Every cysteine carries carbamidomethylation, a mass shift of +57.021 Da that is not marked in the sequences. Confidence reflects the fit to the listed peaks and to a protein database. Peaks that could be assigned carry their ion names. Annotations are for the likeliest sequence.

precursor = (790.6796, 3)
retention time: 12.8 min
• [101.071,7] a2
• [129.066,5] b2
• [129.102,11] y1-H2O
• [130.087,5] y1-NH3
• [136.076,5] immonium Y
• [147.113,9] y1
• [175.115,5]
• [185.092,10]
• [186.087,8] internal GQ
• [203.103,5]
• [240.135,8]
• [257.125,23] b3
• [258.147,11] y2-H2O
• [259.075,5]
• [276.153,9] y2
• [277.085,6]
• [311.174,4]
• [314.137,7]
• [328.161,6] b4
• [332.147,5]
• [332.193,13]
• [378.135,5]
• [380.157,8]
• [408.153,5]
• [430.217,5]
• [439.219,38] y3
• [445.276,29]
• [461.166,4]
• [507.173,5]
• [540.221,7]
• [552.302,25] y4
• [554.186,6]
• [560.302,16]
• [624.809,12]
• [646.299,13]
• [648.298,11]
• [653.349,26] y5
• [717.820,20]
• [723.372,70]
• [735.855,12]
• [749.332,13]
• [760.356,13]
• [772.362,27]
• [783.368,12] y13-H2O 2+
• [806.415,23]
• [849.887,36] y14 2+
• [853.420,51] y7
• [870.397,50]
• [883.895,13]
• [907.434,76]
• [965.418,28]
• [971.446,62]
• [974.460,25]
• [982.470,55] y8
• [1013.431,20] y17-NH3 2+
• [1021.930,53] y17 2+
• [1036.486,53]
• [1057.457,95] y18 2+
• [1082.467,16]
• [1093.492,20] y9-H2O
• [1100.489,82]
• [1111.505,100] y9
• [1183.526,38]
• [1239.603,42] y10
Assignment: AGQANDDDNTEKEEEATLYEK (high, 99%)
PTMs: none | Molecular formula: C96H148N26O44 | Share of listed intensity explained: 45% | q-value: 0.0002 | Protein: Small RNA 2'-O-methyltransferase (PPAR00522_LOCUS22261, A0A7S0YRE9)

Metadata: Species: Polytomella sp. SAG 198.80. Experimental condition: strain: SAG 198.80; material: cells; medium: HAP medium with acetate (1 gC/L); time: exponential growth phase. Digestion: trypsin. Instrument = Q Exactive HF.